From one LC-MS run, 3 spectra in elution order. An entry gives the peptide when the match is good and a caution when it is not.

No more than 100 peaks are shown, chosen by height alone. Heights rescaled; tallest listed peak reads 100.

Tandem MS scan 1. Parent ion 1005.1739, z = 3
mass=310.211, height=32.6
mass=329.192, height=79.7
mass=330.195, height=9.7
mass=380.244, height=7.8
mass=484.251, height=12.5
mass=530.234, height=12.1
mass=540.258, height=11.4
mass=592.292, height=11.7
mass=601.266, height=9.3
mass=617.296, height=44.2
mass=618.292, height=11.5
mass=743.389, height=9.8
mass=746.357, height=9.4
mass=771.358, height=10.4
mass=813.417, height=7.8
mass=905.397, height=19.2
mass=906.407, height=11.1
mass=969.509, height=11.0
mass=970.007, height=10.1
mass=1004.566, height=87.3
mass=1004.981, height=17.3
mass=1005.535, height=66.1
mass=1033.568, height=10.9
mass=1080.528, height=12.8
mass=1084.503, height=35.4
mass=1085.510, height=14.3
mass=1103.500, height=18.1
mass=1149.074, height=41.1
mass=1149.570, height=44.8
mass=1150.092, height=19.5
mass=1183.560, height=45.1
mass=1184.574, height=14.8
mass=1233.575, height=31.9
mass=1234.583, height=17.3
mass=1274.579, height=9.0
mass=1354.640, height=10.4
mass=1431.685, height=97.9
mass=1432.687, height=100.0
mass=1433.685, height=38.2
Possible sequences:
1. VAGGQAPYGPDAVLLTAPTPGPGPGPTEDPGR isolated at M+1 [0.90]
Precursor neutral mass: 3012.500 Da (M+1 peak)
Assignments: 329.192: y3, 771.358: y7, 540.258: y11^2+, 1233.575: y13, 617.296: y13^2+, 1431.685: y15, 484.251: b6, 1084.503: b12, 330.195: y3 isotope, 1085.510: b12 isotope, 1234.583: y13 isotope, 1432.687: y15 isotope, 1433.685: y15 2nd isotope

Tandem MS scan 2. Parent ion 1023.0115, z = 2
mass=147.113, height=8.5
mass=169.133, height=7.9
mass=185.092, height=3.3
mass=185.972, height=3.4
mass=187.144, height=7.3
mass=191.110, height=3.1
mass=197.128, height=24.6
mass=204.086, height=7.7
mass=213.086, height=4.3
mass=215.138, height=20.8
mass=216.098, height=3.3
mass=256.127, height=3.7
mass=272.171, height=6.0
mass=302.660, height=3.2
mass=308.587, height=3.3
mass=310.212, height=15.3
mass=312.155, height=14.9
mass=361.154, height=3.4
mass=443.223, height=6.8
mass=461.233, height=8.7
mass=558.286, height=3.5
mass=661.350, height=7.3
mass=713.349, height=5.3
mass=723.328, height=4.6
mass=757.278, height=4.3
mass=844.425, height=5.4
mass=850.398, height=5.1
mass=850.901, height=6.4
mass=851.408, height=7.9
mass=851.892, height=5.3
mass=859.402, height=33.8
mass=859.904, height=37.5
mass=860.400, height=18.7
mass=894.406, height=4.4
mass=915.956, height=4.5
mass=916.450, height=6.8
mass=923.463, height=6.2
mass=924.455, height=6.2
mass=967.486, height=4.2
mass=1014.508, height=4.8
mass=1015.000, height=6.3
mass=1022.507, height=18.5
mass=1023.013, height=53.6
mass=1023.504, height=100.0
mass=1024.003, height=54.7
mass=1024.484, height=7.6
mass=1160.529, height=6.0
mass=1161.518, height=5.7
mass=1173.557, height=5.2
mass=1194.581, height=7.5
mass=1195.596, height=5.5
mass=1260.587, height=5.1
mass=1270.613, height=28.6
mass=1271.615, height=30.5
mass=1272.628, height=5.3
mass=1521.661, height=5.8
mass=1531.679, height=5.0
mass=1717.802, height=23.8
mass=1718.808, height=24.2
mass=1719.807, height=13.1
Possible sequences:
1. ITLPVDFVTADKFDENAK, carrying a sodium ion in place of a proton (+21.982 Da) at an undetermined site [0.40]
Precursor neutral mass: 2044.008 Da
Assignments: 147.113: y1, 461.233: y4, 723.328: y6, 1160.529: y10, 1717.802: y15, 859.402: y15^2+, 215.138: b2, 443.223: y4-H2O, 850.398: y15-H2O^2+, 197.128: b2-H2O, 310.212: b3-H2O, 187.144: a2, 1014.508: precursor-NH3^2+, 1023.013: precursor^2+, 312.155: int PVD, 850.901: y15-H2O^2+ isotope, 851.408: y15-H2O^2+ 2nd isotope, 859.904: y15^2+ isotope, 860.400: y15^2+ 2nd isotope, 1718.808: y15 isotope, 1719.807: y15 2nd isotope

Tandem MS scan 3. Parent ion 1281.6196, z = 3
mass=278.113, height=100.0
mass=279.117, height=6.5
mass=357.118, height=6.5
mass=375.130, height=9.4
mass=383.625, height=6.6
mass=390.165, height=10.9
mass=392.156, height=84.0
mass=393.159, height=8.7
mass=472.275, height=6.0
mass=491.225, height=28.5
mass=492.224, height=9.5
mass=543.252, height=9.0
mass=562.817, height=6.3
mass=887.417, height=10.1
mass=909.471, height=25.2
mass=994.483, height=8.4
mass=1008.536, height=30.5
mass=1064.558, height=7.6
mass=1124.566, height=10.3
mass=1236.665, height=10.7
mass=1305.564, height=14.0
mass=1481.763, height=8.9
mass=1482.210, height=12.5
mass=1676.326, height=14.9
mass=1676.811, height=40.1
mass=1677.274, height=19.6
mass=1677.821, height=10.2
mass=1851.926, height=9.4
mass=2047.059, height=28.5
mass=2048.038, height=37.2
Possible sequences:
1. NYNVPYEPDSVVM(ox)AEAPVGVETDLIDVGFTDDVKK isolated at M+1 [0.60]
Precursor neutral mass: 3841.837 Da (M+1 peak)
Assignments: 909.471: y8, 1008.536: y9, 2047.059: y19, 1676.326: y31^2+, 278.113: b2, 392.156: b3, 491.225: b4, 472.275: y4-NH3, 375.130: b3-NH3, 390.165: int PYE, 279.117: b2 isotope, 393.159: b3 isotope, 492.224: b4 isotope

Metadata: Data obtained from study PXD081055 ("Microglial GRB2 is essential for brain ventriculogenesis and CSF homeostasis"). Material from Mus musculus was analysed. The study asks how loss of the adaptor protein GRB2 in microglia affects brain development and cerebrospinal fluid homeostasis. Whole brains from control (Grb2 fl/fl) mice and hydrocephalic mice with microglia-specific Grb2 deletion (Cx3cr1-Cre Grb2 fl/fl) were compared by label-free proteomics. Whole brain lysed in RIPA, reduced, alkylated, chloroform/methanol precipitated, LysC/trypsin digested, C18 desalted; nanoLC (nanoACQUITY C18, 180 min gradient) on Q Exactive Plus, data-dependent top-20 HCD, label-free quantification. Recorded for this sample: material: whole brain; genotype: microglia-specific Grb2 knockout (Cx3cr1-Cre Grb2 fl/fl); health: hydrocephalus. The digesting enzyme was trypsin. Mass spectrometer Q Exactive Plus, fragmentation HCD.